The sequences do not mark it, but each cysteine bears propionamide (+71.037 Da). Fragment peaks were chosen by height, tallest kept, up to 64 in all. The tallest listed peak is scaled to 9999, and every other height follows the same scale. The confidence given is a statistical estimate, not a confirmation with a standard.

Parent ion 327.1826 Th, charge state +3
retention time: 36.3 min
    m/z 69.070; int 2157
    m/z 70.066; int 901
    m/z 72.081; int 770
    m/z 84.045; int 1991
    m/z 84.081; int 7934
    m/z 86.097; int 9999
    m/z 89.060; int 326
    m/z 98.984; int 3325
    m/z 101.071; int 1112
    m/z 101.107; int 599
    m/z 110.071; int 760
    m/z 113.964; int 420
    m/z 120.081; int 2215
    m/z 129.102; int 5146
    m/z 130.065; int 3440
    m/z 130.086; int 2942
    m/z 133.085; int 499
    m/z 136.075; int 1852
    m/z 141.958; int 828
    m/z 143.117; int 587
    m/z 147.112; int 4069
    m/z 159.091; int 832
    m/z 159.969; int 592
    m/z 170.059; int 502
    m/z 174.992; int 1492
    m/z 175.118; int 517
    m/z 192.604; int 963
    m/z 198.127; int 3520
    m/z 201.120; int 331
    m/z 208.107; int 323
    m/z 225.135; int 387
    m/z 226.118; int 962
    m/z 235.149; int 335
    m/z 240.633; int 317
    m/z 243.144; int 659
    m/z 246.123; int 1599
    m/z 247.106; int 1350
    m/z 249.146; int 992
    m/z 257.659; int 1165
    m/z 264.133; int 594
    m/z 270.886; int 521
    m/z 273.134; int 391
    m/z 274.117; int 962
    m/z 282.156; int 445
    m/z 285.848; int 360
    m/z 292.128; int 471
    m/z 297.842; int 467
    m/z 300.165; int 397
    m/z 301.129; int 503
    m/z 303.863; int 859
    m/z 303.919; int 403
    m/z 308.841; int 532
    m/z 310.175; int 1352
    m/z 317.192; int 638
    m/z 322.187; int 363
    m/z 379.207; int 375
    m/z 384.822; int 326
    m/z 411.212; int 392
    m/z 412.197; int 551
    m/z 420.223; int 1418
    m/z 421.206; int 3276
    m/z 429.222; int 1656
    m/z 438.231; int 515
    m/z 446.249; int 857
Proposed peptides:
- KNWIQYK: 0.99
Mass error: -2.8 ppm
Bond coverage: 5 of 6
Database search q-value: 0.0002
Source protein: Fibrinogen gamma chain (FGG, P02679)
Position in protein: 232-238
Measured neutral mass: 978.526 Da
What each peak is: Q-NH3 immonium at 84.05; K-NH3 immonium at 84.08; L/I immonium at 86.10; Q immonium at 101.07; a1+ at 101.11; y1-H2O+ at 129.10; y1-NH3+ at 130.09; Y immonium at 136.08; y1+ at 147.11; W immonium at 159.09; b2-H2O+ at 225.14; b2-NH3+ at 226.12; b2+ at 243.14; y2+ at 310.18; b3-H2O+ at 411.21; b3-NH3+ at 412.20; y3-H2O+ at 420.22; y3-NH3+ at 421.21; b3+ at 429.22; y3+ at 438.23

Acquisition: Origin (species): Homo sapiens. Sample details: material: brain tissue, Brodmann area 39; extract: sarkosyl-insoluble fraction; clinical group: corticobasal degeneration. The peptides result from digestion with trypsin. Spectra were recorded on Q Exactive HF using HCD fragmentation.